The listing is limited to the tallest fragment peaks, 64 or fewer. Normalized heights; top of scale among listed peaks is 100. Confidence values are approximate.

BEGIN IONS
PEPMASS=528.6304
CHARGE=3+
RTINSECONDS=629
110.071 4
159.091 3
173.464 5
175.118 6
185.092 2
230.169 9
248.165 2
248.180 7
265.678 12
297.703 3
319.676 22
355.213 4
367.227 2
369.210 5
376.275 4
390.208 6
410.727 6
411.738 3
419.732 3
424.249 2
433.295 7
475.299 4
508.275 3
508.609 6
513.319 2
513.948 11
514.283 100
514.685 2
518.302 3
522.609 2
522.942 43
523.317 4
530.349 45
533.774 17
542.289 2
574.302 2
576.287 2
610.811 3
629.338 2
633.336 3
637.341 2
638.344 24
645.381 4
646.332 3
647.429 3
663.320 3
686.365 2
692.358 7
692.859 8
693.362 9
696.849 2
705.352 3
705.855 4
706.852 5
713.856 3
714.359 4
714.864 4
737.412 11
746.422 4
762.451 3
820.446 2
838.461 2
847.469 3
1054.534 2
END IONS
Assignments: nothing assigned
Possible peptides: no reliable match
Neutral mass: 1582.869 Da

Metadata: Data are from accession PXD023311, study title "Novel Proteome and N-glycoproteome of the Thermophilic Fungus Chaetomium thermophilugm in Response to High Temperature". Material from Thermochaetoides thermophila was analysed. Sample conditions: strain: CGMCC 3.17990; material: mycelium; medium: CCM medium; time: 3 days growth; temperature: 30, 50 and 55 °C mixed in one TMT set; fraction: 9. Digestion enzyme: trypsin. Setup: Q Exactive Plus, HCD.